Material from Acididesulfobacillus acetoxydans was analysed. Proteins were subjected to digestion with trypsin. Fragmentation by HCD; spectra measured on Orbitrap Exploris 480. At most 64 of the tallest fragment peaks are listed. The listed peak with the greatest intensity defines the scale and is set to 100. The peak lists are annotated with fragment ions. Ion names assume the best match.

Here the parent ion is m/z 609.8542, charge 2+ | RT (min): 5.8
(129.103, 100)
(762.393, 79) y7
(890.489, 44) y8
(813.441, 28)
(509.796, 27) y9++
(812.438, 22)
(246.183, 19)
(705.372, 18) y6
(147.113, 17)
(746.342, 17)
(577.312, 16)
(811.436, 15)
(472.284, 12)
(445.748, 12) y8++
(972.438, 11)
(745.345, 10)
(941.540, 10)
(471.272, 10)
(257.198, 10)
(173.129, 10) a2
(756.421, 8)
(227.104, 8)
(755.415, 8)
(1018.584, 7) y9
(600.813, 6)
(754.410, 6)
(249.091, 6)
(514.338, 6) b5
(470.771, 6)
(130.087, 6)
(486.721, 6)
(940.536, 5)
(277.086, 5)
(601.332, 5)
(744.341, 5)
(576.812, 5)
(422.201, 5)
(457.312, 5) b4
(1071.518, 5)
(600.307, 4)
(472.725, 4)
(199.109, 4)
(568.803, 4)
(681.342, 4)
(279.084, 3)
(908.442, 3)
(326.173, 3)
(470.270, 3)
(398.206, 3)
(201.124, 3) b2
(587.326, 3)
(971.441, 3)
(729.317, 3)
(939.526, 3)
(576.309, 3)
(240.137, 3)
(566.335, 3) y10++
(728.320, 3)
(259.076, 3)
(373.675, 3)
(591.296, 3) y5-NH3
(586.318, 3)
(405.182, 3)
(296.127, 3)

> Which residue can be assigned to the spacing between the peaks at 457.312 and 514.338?
Subtraction gives 57.026, which matches the residue mass of glycine (G) (57.021).

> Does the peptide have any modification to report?
No reportable modification.

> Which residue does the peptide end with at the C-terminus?
Arginine (R).

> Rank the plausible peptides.
SLKKGPYAQAR (99%)

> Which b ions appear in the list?
b2, b4 and b5.

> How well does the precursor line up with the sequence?
Calc. m/z 609.8513, error +4.7 ppm.